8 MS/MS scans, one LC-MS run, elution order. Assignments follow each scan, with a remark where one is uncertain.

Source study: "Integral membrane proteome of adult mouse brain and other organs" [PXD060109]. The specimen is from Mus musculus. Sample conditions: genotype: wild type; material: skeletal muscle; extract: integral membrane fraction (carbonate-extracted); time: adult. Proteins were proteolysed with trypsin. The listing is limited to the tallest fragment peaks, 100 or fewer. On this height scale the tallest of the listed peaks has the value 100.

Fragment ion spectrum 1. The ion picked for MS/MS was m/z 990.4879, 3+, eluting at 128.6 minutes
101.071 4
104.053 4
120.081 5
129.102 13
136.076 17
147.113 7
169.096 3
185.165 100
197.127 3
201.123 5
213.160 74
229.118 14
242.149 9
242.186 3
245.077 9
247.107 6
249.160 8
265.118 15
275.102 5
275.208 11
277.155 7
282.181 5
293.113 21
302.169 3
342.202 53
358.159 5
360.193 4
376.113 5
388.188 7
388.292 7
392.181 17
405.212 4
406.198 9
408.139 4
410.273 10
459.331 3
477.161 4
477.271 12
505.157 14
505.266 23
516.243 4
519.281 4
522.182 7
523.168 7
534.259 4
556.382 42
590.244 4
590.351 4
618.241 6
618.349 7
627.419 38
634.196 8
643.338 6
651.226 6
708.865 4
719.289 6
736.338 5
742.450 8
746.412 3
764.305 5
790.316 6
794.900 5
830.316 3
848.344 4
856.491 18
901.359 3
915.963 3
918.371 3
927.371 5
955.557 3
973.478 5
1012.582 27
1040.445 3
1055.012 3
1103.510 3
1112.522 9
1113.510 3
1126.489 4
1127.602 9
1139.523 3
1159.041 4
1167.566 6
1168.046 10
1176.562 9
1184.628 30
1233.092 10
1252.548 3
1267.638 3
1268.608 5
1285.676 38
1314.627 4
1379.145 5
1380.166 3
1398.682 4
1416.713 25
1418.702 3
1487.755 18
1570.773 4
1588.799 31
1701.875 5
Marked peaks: 147.113 (y(1) +K), 275.208 (y(2) +K), 388.292 (y(3) +L), 459.331 (y(4) +A), 556.382 (y(5) +P), 627.419 (y(6) +A), 742.450 (y(7) +D), 856.491 (y(8) +N), 955.557 (y(9) +V), 1012.582 (y(10) +G), 1127.602 (y(11) +D), 1184.628 (y(12) +G), 1285.676 (y(13) +T), 643.338 (y(13)++), 1416.713 (y(14) +M), 708.865 (y(14)++), 1487.755 (y(15) +A), 1588.799 (y(16) +T), 794.900 (y(16)++), 1701.875 (y(17) +I), 915.963 (y(18)++ +E), 973.478 (y(19)++ +D), 1055.012 (y(20)++ +Y), 1112.522 (y(21)++ +S[+27.9949]), 1176.562 (y(22)++ +Q), 1233.092 (y(23)++ +L), 1314.627 (y(24)++ +Y), 1379.145 (y(25)++ +E), 213.160 (b(2) +IV), 342.202 (b(3) +E), 505.266 (b(4) +Y), 618.349 (b(5) +L), 746.412 (b(6) +Q), 1139.523 (b(9) +S[+27.9949]YD), 129.102 (y(1)-H2O), 1570.773 (y(16)-H2O), 1103.510 (y(21)-H2O++), 1168.046 (y(22)-NH3++), 185.165 (a(2)), 477.271 (a(4)), 590.351 (a(5)), 169.096 (internal-AP), 201.123 (internal-VE-CO), 229.118 (internal-VE), 242.149 (internal-LQ), 242.186 (internal-LK), 245.077 (internal-DE), 249.160 (internal-YL-CO), 265.118 (internal-EY-CO), 275.102 (internal-EY-H2O), 277.155 (internal-YL), 282.181 (internal-PAL), 293.113 (internal-EY), 358.159 (internal-DEI), 388.188 (internal-EYL-H2O), 392.181 (internal-VEY), 405.212 (internal-YLQ), 406.198 (internal-EYL), 408.139 (internal-YDE), 522.182 (internal-QS[+27.9949]YD), 523.168 (internal-S[+27.9949]YDE), 534.259 (internal-EYLQ), 101.071 (imm. Q), 104.053 (imm. M), 136.076 (imm. Y)
Likeliest peptide: IVEYLQS[+27.9949]YDEITAMTGDGVNDAPALKK (0.90)
PTMs: formylation on S7
Bond coverage: 25 of 26

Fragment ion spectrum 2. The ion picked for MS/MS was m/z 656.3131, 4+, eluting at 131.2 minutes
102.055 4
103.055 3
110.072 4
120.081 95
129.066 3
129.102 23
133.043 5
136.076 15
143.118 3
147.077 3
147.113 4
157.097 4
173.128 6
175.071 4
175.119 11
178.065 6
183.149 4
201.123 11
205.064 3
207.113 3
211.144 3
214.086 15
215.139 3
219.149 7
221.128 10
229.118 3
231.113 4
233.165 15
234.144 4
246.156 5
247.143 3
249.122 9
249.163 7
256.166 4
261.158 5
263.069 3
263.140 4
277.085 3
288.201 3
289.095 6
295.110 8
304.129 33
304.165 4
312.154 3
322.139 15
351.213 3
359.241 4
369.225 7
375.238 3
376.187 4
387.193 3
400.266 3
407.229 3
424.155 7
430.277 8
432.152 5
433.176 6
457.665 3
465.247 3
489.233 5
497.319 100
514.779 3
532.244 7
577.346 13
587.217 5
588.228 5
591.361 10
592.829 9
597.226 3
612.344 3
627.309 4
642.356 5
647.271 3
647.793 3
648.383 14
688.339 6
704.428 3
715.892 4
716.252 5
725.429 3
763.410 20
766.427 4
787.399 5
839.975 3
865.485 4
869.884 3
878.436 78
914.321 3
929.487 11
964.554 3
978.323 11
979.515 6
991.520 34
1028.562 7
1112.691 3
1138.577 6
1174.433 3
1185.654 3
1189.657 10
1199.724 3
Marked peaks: 147.113 (y(1) +K), 400.266 (y(3) +PR), 497.319 (y(4) +P), 249.163 (y(4)++), 612.344 (y(5) +D), 725.429 (y(6) +L), 929.487 (y(8) +GM[+15.9949]), 465.247 (y(8)++), 1028.562 (y(9) +V), 514.779 (y(9)++), 592.829 (y(11)++ +GV), 642.356 (y(12)++ +V), 715.892 (y(13)++ +F), 766.427 (y(14)++ +T), 978.323 (b(7)), 129.102 (y(1)-H2O), 865.485 (y(8)-CH4SO), 964.554 (y(9)-CH4SO), 1174.433 (b(9)-H2O), 256.166 (internal-VGV), 304.165 (internal-FVG), 351.213 (internal-PPR), 424.155 (internal-MEY), 433.176 (internal-GM[+15.9949]LD), 102.055 (imm. E), 120.081 (imm. F), 136.076 (imm. Y)
Likeliest peptide: FMEYEM[+31.9898]DLTFVGVVGM[+15.9949]LDPPRK (0.50); else FM[+31.9898]EYEMDLTFVGVVGM[+15.9949]LDPPRK (0.35)
Positional isomers that this scan does not fully resolve.

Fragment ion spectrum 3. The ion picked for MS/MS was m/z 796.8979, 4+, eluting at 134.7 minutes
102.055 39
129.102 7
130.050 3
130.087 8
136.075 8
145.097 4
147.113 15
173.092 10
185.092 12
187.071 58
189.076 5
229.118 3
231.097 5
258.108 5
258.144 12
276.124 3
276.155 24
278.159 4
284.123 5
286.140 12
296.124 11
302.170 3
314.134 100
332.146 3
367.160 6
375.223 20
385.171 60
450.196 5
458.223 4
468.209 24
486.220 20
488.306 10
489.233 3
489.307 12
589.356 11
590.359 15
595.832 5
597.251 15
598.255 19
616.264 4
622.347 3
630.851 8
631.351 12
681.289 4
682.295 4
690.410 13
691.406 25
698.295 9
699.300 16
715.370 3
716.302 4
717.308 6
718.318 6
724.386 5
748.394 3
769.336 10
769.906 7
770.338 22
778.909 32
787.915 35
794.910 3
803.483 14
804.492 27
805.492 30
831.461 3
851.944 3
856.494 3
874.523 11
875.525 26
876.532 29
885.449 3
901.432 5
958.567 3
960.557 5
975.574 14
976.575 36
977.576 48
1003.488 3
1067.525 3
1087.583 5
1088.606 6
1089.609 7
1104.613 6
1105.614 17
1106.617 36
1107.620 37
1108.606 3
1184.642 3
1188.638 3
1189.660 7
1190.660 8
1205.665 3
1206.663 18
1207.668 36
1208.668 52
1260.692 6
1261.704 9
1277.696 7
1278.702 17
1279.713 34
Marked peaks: -
Likeliest peptide: unassigned

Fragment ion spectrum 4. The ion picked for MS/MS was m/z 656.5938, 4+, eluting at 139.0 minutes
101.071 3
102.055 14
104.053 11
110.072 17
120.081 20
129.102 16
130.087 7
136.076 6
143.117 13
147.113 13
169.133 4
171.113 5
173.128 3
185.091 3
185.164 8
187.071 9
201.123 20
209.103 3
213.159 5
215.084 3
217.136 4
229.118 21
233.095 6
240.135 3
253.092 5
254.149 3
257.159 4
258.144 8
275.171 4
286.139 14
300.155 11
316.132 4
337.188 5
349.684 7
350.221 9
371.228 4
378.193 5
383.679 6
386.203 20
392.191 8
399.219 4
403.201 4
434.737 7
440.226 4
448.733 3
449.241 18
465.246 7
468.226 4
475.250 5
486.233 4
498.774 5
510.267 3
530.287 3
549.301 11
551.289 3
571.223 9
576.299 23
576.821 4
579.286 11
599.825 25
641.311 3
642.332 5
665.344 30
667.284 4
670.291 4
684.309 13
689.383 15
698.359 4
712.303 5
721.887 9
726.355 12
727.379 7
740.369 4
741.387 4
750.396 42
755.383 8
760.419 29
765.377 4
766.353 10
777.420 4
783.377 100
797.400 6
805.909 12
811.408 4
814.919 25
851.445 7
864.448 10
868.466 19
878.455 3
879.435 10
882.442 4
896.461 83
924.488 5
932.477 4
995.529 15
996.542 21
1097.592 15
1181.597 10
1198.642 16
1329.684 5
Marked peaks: 147.113 (y(1) +K), 275.171 (y(2) +Q), 475.250 (y(4) +AT[+27.9949]), 576.299 (y(5) +T), 689.383 (y(6) +I), 760.419 (y(7) +A), 449.241 (y(8)++ +H), 996.542 (y(9) +V), 498.774 (y(9)++), 1097.592 (y(10) +T), 549.301 (y(10)++), 1198.642 (y(11) +T), 599.825 (y(11)++), 1329.684 (y(12) +M), 665.344 (y(12)++), 721.887 (y(13)++ +L), 750.396 (y(14)++ +G), 814.919 (y(15)++ +E), 864.448 (y(16)++ +V), 213.159 (b(2) +VI), 350.221 (b(3) +H), 465.246 (b(4) +D), 579.286 (b(5) +N), 726.355 (b(6) +F), 783.377 (b(7) +G), 392.191 (b(7)++), 896.461 (b(8) +I), 448.733 (b(8)++), 995.529 (b(9) +V), 1181.597 (b(11) +EG), 932.477 (b(17)++), 129.102 (y(1)-H2O), 130.087 (y(1)-NH3), 257.159 (y(2)-H2O), 258.144 (y(2)-NH3), 386.203 (y(3)-H2O), 741.387 (y(14)-H2O++), 766.353 (b(7)-NH3), 383.679 (b(7)-NH3++), 878.455 (b(8)-H2O), 879.435 (b(8)-NH3), 440.226 (b(8)-NH3++), 185.164 (a(2)), 551.289 (a(5)), 698.359 (a(6)), 755.383 (a(7)), 868.466 (a(8)), 143.117 (internal-GI-CO), 171.113 (internal-GI), 173.128 (internal-TV-CO), 187.071 (internal-EG), 201.123 (internal-TV), 209.103 (internal-HA), 215.084 (internal-MT-H2O), 229.118 (internal-VE), 233.095 (internal-MT), 253.092 (internal-HD), 286.139 (internal-VEG), 300.155 (internal-EGL), 403.201 (internal-GLMT), 101.071 (imm. Q), 102.055 (imm. E), 104.053 (imm. M), 110.072 (imm. H), 120.081 (imm. F)
Likeliest peptide: VIHDNFGIVEGLMTTVHAITAT[+27.9949]QK (0.85)
PTMs: formylation on T22
Bond coverage: 21 of 23

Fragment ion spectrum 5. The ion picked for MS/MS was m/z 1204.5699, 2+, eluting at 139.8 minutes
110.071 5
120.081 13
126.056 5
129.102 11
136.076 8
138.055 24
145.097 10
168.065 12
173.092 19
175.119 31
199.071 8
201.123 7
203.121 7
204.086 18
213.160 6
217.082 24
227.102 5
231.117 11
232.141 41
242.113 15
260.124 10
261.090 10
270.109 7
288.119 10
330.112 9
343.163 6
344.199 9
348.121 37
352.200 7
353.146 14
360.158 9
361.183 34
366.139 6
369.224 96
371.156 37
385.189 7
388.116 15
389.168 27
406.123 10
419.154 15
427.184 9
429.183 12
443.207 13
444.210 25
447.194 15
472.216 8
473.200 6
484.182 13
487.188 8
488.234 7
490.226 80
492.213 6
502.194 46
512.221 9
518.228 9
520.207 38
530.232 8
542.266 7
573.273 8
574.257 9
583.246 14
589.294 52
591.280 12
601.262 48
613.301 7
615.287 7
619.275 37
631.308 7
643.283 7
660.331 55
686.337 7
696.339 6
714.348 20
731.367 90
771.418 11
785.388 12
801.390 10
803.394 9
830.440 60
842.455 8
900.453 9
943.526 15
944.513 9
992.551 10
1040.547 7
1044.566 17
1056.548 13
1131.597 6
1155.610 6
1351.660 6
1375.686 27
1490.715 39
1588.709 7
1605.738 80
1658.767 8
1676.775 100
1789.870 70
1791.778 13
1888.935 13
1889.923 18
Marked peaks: 175.119 (y(1) +R), 232.141 (y(2) +G), 361.183 (y(3) +E), 490.226 (y(4) +E), 589.294 (y(5) +V), 660.331 (y(6) +A), 731.367 (y(7) +A), 830.440 (y(8) +V), 943.526 (y(9) +I), 1044.566 (y(10) +T), 1131.597 (y(11) +S), 1375.686 (y(13) +N[-17.0265]F), 1490.715 (y(14) +D), 1605.738 (y(15) +D), 1676.775 (y(16) +A), 1789.870 (y(17) +L), 1888.935 (y(18) +V), 173.092 (b(2) +TA), 260.124 (b(3) +S), 389.168 (b(4) +E), 520.207 (b(5) +M), 619.275 (b(6) +V), 803.394 (b(8) +LA), 472.216 (y(4)-H2O), 473.200 (y(4)-NH3), 1588.709 (y(15)-NH3), 1658.767 (y(16)-H2O), 242.113 (b(3)-H2O), 371.156 (b(4)-H2O), 502.194 (b(5)-H2O), 601.262 (b(6)-H2O), 714.348 (b(7)-H2O), 785.388 (b(8)-H2O), 145.097 (a(2)), 492.213 (a(5)), 591.280 (a(6)), 199.071 (internal-SE-H2O), 203.121 (internal-MV-CO), 213.160 (internal-VL), 217.082 (internal-SE), 231.117 (internal-MV), 261.090 (internal-EM), 270.109 (internal-ASE-H2O), 288.119 (internal-ASE), 330.112 (internal-SEM-H2O), 344.199 (internal-MVL), 348.121 (internal-SEM), 360.158 (internal-EMV), 447.194 (internal-SEMV), 120.081 (imm. F), 1889.923 (y(18) isotope)
Likeliest peptide: TASEMVLADDN[-17.0265]FSTIVAAVEEGR (0.75)

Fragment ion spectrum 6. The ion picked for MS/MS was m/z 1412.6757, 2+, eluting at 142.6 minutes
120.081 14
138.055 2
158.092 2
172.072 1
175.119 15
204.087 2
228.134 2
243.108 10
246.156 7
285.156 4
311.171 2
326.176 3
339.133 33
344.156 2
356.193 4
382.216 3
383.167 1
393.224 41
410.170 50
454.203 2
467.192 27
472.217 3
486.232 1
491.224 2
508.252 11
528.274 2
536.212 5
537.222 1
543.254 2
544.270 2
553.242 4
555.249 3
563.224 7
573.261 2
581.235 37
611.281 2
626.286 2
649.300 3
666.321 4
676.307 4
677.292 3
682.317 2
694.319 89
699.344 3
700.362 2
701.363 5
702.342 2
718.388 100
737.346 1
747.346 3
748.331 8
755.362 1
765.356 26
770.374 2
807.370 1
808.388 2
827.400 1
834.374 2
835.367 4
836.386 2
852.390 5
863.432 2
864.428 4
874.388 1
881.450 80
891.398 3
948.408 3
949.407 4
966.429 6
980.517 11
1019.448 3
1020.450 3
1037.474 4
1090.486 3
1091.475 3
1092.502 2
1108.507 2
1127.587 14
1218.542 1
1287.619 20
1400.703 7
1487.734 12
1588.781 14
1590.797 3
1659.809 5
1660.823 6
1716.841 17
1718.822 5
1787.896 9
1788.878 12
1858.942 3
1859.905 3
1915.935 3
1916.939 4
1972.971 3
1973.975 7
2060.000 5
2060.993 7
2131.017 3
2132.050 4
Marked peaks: 175.119 (y(1) +R), 246.156 (y(2) +A), 393.224 (y(3) +F), 508.252 (y(4) +D), 718.388 (y(6) +PL), 881.450 (y(7) +Y), 980.517 (y(8) +V), 1127.587 (y(9) +F), 1287.619 (y(10) +C[+57.0215]), 1400.703 (y(11) +L), 1487.734 (y(12) +S), 1588.781 (y(13) +T), 1659.809 (y(14) +A), 1716.841 (y(15) +G), 1915.935 (y(18) +GAA), 1972.971 (y(19) +G), 2060.000 (y(20) +S), 2131.017 (y(21) +A), 339.133 (b(2) +[+27.9949]-YF), 410.170 (b(3) +A), 467.192 (b(4) +G), 581.235 (b(5) +N), 694.319 (b(6) +L), 765.356 (b(7) +A), 852.390 (b(8) +S), 966.429 (b(10) +GG), 1037.474 (b(11) +A), 1108.507 (b(12) +A), 158.092 (y(1)-NH3), 491.224 (y(4)-NH3), 701.363 (y(6)-NH3), 863.432 (y(7)-H2O), 864.428 (y(7)-NH3), 563.224 (b(5)-H2O), 676.307 (b(6)-H2O), 677.292 (b(6)-NH3), 747.346 (b(7)-H2O), 748.331 (b(7)-NH3), 834.374 (b(8)-H2O), 835.367 (b(8)-NH3), 891.398 (b(9)-H2O), 949.407 (b(10)-NH3), 1020.450 (b(11)-NH3), 1090.486 (b(12)-H2O), 1091.475 (b(12)-NH3), 1218.542 (b(14)-H2O), 553.242 (a(5)), 666.321 (a(6)), 172.072 (internal-GN), 228.134 (internal-NL), 243.108 (internal-AGN), 285.156 (internal-GNL), 356.193 (internal-AGNL), 120.081 (imm. F), 1660.823 (y(14) isotope), 1916.939 (y(18) isotope), 1973.975 (y(19) isotope), 2060.993 (y(20) isotope)
Likeliest peptide: [+27.9949]-YFAGNLASGGAAGATSLC[+57.0215]FVYPLDFAR (0.90)
PTMs: formylation on the N-terminus and carbamidomethylation on C18
Bond coverage: 24 of 26

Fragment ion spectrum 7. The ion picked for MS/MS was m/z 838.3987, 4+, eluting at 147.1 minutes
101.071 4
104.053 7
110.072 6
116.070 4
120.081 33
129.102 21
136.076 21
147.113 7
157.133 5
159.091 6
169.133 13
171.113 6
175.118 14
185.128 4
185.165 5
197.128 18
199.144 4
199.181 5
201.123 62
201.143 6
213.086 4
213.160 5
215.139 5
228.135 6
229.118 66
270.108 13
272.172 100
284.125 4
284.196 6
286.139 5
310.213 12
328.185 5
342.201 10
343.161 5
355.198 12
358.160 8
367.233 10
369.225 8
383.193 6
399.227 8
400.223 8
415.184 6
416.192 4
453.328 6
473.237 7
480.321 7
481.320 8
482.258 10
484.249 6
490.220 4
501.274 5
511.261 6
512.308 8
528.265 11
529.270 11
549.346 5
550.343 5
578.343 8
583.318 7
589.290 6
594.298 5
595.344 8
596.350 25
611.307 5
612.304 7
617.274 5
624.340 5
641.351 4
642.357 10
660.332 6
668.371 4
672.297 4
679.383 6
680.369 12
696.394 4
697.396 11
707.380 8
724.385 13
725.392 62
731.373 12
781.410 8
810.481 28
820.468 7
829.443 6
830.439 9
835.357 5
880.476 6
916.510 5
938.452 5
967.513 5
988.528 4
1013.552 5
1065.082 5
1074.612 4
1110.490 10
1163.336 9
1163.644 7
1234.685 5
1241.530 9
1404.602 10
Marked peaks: 147.113 (y(1) +K), 672.297 (y(6)), 835.357 (y(7) +Y), 1110.490 (y(9) +FQ), 1241.530 (y(10) +M), 1404.602 (y(11) +Y), 229.118 (b(2) +VE), 342.201 (b(3) +I), 512.308 (b(5) +VA), 129.102 (y(1)-H2O), 201.123 (a(2)), 284.196 (internal-IVA), 343.161 (internal-IND), 473.237 (internal-DPFI), 101.071 (imm. Q), 104.053 (imm. M), 110.072 (imm. H), 120.081 (imm. F), 136.076 (imm. Y)
Likeliest peptide: VEIVAINDPFIDLNYMVYMFQYDS[+27.9949]THGK (0.20); else VEIVAINDPFIDLNYMVYMFQYDST[+27.9949]HGK (0.10)
Positional isomers that this scan does not fully resolve.

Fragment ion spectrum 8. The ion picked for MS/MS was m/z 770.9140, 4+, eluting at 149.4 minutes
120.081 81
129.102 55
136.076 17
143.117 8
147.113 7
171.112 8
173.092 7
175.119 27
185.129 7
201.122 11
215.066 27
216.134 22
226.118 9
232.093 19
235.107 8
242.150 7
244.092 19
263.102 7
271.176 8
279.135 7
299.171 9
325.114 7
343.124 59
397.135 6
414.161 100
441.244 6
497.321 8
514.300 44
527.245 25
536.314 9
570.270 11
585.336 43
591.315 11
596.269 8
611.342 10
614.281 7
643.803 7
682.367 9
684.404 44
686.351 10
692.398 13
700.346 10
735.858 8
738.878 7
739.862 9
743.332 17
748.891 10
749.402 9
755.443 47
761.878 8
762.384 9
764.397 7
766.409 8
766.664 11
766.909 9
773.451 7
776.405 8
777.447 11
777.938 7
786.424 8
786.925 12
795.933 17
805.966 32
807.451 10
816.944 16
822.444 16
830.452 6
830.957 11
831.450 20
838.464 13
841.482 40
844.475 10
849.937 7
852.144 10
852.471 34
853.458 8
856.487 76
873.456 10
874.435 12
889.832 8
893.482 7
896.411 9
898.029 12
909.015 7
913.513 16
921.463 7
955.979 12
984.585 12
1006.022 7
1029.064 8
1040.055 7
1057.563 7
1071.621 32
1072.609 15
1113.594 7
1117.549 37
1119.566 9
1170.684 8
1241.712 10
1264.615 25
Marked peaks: 175.119 (y(1) +R), 514.300 (y(4) +PIE), 585.336 (y(5) +A), 684.404 (y(6) +V), 755.443 (y(7) +A), 856.487 (y(8) +T), 984.585 (y(9) +K), 1071.621 (y(10) +S), 536.314 (y(10)++), 777.447 (y(16)++), 805.966 (y(17)++ +G), 841.482 (y(18)++ +A), 898.029 (y(19)++ +L), 1029.064 (y(21)++ +DF), 242.150 (internal-AAV), 299.171 (internal-LAGG), 120.081 (imm. F)
Likeliest peptide: MTDAAVSFAKDFLAGGVAAAISKTAVAPIER picked at isotope +2 (0.90)
PTMs: none
Bond coverage: 13 of 30